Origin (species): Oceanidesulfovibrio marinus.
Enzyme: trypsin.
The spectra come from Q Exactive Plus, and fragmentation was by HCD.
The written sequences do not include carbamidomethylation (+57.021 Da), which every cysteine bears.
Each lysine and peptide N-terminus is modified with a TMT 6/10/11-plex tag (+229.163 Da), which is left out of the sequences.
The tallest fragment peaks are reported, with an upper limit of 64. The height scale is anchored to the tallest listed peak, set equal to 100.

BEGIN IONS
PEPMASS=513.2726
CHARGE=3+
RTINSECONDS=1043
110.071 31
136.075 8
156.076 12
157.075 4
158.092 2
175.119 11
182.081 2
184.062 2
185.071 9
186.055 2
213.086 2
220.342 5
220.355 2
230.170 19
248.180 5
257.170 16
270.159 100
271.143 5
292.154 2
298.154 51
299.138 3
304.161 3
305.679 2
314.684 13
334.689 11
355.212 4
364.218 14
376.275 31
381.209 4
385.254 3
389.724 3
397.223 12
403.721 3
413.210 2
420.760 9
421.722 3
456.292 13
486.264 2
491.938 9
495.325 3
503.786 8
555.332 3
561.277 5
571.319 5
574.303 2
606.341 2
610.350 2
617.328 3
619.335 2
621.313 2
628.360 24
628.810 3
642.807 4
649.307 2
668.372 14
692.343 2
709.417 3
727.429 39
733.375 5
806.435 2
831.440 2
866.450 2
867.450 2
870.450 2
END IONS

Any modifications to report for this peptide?
Yes, specifically oxidation on M1.

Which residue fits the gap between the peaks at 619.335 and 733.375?
Gap of 114.040 observed, consistent with residue mass 114.043 for asparagine (N).

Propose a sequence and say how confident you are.
M[Oxidation]LENHPDAPLR
Reliability: very strong
Alternative assignments: n/a

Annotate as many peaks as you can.
ion	m/z
Imm-H	110.071
tag ion	230.170
y6+	668.372
y4+	456.292
y1+	175.119
y6++	334.689
precursor-CH4SO+++	491.938
b4+	733.375
y5+	571.319
b3-CH4SO+	555.332
y3+	385.254
y1-NH3+	158.092
b3+	619.335
b5-CH4SO+	806.435